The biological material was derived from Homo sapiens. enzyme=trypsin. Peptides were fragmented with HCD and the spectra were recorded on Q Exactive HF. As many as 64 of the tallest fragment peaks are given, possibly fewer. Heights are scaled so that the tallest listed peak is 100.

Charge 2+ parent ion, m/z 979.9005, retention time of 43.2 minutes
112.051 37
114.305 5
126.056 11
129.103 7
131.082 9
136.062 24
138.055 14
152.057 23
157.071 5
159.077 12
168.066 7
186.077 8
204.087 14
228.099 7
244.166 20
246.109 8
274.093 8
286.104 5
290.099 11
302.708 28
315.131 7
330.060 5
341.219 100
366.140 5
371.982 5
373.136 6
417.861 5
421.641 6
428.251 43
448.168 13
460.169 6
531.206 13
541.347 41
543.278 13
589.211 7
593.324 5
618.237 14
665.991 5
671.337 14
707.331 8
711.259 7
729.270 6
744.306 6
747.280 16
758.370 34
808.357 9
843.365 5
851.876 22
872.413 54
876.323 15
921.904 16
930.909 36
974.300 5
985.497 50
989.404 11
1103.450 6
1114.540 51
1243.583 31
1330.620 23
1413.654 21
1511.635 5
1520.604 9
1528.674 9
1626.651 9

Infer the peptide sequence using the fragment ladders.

The precursor is at m/z 979.9005, its charge is 2+, and its neutral mass is 1957.786 Da.

y ions in order from the C-terminus, measured from water plus a proton (19.018):
y2 244.166: +225.148 = possibly K + P
y3 341.219: +97.053 = P
y4 428.251: +87.032 = S
y5 543.278: +115.027 = D
y6 671.337: +128.059 = Q
y7 758.370: +87.033 = S
y8 872.413: +114.043 = N
y9 985.497: +113.084 = L/I
y10 1114.540: +129.043 = E
y11 1243.583: +129.043 = E
y12 1330.620: +87.037 = S
y13 1511.635: +181.015 = T(+79.97)
y14 1626.651: +115.016 = D
Going from the last y ion to the whole peptide (MH+): 332.14 = residues left unassigned

From the N-terminus, the b series, with one proton (1.007) as its origin:
b2 159.077: +158.070 = possibly A + S, or G + T
b3 246.109: +87.032 = S
b5 448.168: +202.059 = possibly A + M, or D + S
b? 974.300: +526.132 = residues left unassigned

Across the two ladders, b 246.109 to the complement of y 1626.651: 87.04 = S

Together the steps give {158.070}SSDT[+79.9663]SEELNSQDSP{225.148}, with each open stretch written as its mass. Any L could be I.

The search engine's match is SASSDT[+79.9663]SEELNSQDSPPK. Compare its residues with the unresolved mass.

The gap of 158.070 is SA, calculated 158.069.
The gap of 225.148 is PK, calculated 225.148.
The peptide's calculated mass is 1957.779 Da.

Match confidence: 0.95
Fragment ions:
* 341.219 = y3
* 872.413 = y8
* 1114.540 = y10
* 985.497 = y9
* 428.251 = y4
* 930.909 = prec-H3PO4++
* 758.370 = y7
* 1243.583 = y11
* 1330.620 = y12
* 851.876 = y16-H3PO4++
* 1413.654 = y13-H3PO4
* 244.166 = y2
* 747.280 = b8-H3PO4
* 876.323 = b9-H3PO4
* 671.337 = y6
* 618.237 = b7-H3PO4
* 531.206 = b6-H3PO4
* 448.168 = b5
* 543.278 = y5
* 159.077 = b2
* 290.099 = internal SSD
* 989.404 = b10-H3PO4
* 131.082 = a2
* 1520.604 = b15-H3PO4
* 808.357 = y15-H3PO4++
* 1528.674 = y14-H3PO4
* 1626.651 = y14
* 246.109 = b3
* 707.331 = y13-H3PO4++
* 228.099 = b3-H2O
* 315.131 = b4-H2O
* 129.103 = y1-H2O
* 1103.450 = b11-H3PO4
* 974.300 = b9
* 1511.635 = y13